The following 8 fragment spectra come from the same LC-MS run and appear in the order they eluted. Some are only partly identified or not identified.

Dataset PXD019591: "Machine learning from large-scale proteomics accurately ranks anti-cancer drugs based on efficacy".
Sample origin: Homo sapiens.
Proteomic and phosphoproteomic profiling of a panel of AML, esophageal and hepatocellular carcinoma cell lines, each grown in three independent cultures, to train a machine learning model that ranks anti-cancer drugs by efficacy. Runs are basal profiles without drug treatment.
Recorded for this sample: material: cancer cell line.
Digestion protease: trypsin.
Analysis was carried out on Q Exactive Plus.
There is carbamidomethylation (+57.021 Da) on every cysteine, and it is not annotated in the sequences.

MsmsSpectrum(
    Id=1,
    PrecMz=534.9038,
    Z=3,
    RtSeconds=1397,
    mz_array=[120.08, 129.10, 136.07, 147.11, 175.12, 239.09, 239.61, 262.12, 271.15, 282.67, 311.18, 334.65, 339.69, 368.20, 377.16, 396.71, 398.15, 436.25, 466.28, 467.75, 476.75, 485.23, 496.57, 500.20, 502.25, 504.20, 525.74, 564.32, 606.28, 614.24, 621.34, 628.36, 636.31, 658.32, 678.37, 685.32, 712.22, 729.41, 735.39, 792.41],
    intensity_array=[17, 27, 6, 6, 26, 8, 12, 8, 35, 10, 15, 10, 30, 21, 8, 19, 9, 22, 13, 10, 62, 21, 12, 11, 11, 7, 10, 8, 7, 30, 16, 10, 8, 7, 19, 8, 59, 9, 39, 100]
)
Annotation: nothing assigned
Sequence: no reliable match

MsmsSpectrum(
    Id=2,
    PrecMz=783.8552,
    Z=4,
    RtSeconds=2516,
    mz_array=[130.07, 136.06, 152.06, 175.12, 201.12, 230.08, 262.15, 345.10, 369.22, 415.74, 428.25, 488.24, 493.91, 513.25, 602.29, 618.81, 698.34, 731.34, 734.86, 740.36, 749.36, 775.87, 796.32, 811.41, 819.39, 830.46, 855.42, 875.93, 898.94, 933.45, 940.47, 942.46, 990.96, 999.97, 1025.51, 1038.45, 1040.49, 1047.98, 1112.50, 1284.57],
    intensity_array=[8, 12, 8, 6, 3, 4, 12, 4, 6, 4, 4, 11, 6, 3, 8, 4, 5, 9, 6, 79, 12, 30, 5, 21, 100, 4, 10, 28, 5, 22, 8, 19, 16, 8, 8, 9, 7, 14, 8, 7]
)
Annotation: 175.12: y1+, 201.12: int SL, 230.08: int ND, 262.15: y2+, 345.10: int NDD, 428.25: b4+, 488.24: y4+, 493.91: y13+++, 602.29: y5+, 698.34: b7-H3PO4+, 731.34: y6-H2O+, 740.36: y13++, 749.36: y6+, 775.87: y14++, 796.32: b7+, 819.39: y15++, 875.93: y16++, 933.45: y17++, 940.47: b9-H3PO4+, 990.96: y18++, 1038.45: b9+, 1040.49: y9+, 1047.98: y19++, 1112.50: y20++, 1284.57: b12-H3PO4+
Sequence: KALDS[+79.9663]NSLENDDLSAPGREPGHFNPESR (likely, 65%); KALDSNS[+79.9663]LENDDLSAPGREPGHFNPESR (long shot, 30%)

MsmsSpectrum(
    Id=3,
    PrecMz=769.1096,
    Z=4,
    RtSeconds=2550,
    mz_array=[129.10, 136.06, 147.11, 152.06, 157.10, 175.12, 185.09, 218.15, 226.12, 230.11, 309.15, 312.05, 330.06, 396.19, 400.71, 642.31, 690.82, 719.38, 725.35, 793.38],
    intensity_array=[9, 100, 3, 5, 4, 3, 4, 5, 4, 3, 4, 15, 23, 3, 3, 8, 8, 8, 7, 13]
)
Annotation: 129.10: y1-H2O+, 147.11: y1+, 157.10: a2+, 185.09: b2+, 218.15: y2+, 396.19: b4-H2O+, 400.71: y7++, 642.31: y12++, 725.35: y14-H3PO4++
Sequence: SPQTLAPVGEDAMKTPS[+79.9663]PAAEDAREPEAK (toss-up, 55%); none of these (toss-up, 45%)

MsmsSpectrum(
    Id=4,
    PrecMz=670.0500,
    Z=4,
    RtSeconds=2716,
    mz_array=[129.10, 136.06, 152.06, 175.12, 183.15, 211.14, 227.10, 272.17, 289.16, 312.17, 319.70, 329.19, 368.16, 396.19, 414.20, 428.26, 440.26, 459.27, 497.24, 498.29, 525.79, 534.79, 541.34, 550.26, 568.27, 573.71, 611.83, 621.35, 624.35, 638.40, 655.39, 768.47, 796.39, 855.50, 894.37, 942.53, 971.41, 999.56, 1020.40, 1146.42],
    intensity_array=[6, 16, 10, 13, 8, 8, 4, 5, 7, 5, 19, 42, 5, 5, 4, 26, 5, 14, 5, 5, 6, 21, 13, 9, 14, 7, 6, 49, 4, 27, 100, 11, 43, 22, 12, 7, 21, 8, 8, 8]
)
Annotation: 175.12: y1+, 312.17: y3-NH3+, 319.70: y6++, 329.19: y3+, 428.26: y4+, 541.34: y5+, 624.35: b6-H3PO4+, 638.40: y6+, 796.39: b8-H3PO4+, 894.37: b8+, 971.41: b18-H3PO4++, 1020.40: b18++
Sequence: LRVEGS[+79.9663]GDPEEGKMDDEDPLVPGR (very likely, 90%)
Chemical formula: C107H174N31O45PS | Intensity explained: 39% | Backbone bonds with an ion: 6 of 23 | Stretches of unproven order: L1-D8, P9-D18, P22-G23

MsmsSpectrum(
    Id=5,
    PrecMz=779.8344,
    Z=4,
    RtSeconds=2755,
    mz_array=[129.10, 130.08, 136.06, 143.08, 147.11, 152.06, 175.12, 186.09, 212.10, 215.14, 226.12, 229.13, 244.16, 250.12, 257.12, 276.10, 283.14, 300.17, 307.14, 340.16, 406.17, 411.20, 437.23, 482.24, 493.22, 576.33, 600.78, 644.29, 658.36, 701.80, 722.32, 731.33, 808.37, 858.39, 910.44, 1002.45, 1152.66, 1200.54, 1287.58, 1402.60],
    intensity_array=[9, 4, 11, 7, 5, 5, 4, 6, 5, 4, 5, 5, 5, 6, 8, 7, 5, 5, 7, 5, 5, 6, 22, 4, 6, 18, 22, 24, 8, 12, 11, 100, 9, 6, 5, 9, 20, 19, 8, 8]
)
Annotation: 129.10: y1-H2O+, 143.08: b2+, 147.11: y1+, 186.09: int AGG, 257.12: b4+, 307.14: y2+, 411.20: b6-H2O+, 482.24: b7-H2O+, 493.22: y3+, 600.78: y10++, 644.29: y11++, 701.80: y12++, 858.39: y6+, 910.44: b11-H3PO4+, 1002.45: y8+, 1200.54: y10+, 1287.58: y11+, 1402.60: y12+
Sequence: AAGGATAGS[+79.9663]RQPS[+79.9663]VETLDSPTGSHVEWCK (toss-up, 40%); AAGGAT[+79.9663]AGSRQPS[+79.9663]VETLDSPTGSHVEWCK (long shot, 25%); AAGGATAGS[+79.9663]RQPSVET[+79.9663]LDSPTGSHVEWCK (long shot, 10%); AAGGAT[+79.9663]AGS[+79.9663]RQPSVETLDSPTGSHVEWCK (long shot, 10%); none of these (long shot, 15%)

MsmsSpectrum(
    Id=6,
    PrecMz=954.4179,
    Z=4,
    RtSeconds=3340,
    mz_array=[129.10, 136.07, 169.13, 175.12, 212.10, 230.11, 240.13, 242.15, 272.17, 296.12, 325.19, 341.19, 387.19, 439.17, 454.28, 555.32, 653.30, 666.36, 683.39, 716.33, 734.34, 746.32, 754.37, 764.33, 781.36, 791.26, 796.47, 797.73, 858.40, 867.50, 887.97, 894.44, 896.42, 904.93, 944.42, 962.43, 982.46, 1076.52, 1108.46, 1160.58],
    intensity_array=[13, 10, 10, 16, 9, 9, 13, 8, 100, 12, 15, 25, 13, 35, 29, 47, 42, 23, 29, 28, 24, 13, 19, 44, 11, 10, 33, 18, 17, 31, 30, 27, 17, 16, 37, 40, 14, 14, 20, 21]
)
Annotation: 175.12: y1+, 212.10: int TQ-H2O, 230.11: int TQ, 240.13: b2-H2O+, 242.15: int LQ, 272.17: y2+, 325.19: int PVQ, 341.19: y3-H3PO4+, 387.19: b3+, 439.17: y3+, 454.28: y4-H3PO4+, 555.32: y5-H3PO4+, 653.30: y5+, 683.39: y6-H3PO4+, 716.33: b6-H2O+, 734.34: b6+, 764.33: y6-NH3+, 781.36: y6+, 796.47: y7-H3PO4+, 858.40: b15++, 867.50: y8-H3PO4+, 894.44: y7+, 944.42: b8-H2O+, 962.43: b8+, 1076.52: y9-NH3+
Sequence: EKEPSYPMPVQETQAPES[+79.9663]PGENSEQALQTLS[+79.9663]PR (likely, 80%); EKEPSYPMPVQETQAPESPGENS[+79.9663]EQALQTLS[+79.9663]PR (long shot, 10%); none of these (long shot, 10%)

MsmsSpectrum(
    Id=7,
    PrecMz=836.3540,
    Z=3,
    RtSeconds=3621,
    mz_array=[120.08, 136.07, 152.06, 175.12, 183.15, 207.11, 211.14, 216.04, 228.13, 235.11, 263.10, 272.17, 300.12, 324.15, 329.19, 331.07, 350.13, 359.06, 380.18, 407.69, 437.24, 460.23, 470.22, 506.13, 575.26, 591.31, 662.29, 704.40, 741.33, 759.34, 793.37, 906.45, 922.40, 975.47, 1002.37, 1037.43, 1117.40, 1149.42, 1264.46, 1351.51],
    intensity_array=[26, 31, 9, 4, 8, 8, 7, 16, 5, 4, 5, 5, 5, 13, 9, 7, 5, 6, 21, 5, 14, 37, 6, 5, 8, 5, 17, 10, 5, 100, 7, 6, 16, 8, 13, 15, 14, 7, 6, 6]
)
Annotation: 120.08: immonium F, 136.07: immonium Y, 175.12: y1+, 183.15: a2+, 207.11: int SF-CO, 211.14: b2+, 216.04: immonium Y(ph), 235.11: int SF, 263.10: int FD, 272.17: y2+, 300.12: int PSD, 324.15: int PPE, 329.19: y3+, 331.07: int DY[+79.9663]-CO, 350.13: int SFD, 359.06: int DY[+79.9663], 380.18: y7++, 437.24: b4+, 460.23: y4+, 506.13: int FDY[+79.9663], 575.26: y5+, 591.31: b6+, 662.29: y6+, 704.40: b7+, 741.33: y7-H2O+, 759.34: y7+, 906.45: b9+, 975.47: b10-H2O+, 1002.37: y8+, 1117.40: y9+, 1264.46: y10+, 1351.51: y11+
Sequence: LPPEPGLSDSYSFDY[+79.9663]PSDMGPR (toss-up, 40%); LPPEPGLSDSYS[+79.9663]FDYPSDMGPR (long shot, 35%); LPPEPGLSDS[+79.9663]YSFDYPSDMGPR (long shot, 15%); LPPEPGLSDSY[+79.9663]SFDYPSDMGPR (long shot, 5%)

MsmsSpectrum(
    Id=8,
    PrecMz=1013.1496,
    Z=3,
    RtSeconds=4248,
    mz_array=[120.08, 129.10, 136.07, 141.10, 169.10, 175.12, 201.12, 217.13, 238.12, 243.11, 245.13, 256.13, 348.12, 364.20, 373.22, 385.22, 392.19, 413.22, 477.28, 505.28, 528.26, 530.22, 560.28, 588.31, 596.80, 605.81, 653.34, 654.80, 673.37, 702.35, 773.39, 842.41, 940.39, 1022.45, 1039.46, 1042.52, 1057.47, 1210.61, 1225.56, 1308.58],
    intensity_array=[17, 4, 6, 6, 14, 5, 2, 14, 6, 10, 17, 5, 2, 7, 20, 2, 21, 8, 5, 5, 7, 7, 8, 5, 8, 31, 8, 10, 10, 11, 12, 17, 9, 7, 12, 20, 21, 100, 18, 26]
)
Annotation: 120.08: immonium F, 141.10: int PA-CO, 169.10: int PA, 175.12: y1+, 201.12: int SL, 217.13: int PF-CO, 238.12: int PAS-H2O, 243.11: b2+, 245.13: int PF, 256.13: int PAS, 373.22: y3+, 392.19: int PFF, 413.22: int PAPF, 505.28: int PFFL, 528.26: int PTTEV, 530.22: b5+, 560.28: int PAPFF, 588.31: y5+, 605.81: y12-H3PO4++, 654.80: y12++, 673.37: int PAPFFL, 702.35: y6+, 773.39: y7+, 842.41: y8-H3PO4+, 940.39: y8+, 1039.46: b10-H2O+, 1042.52: y10-H3PO4+, 1057.47: b10+, 1210.61: y12-H3PO4+, 1225.56: b12+, 1308.58: y12+
Sequence: NQGETPTTEVPAPFFLPASLS[+79.9663]ANNTPTR (very likely, 85%); none of these (long shot, 15%)
Chemical formula: C130H202N35O47P | Intensity explained: 91% | Backbone bonds with an ion: 11 of 27 | Stretches of unproven order: N1-Q2, G3-T5, P6-V10, P11-A12, P13-L16, P17-L20, N24-T25, P26-T27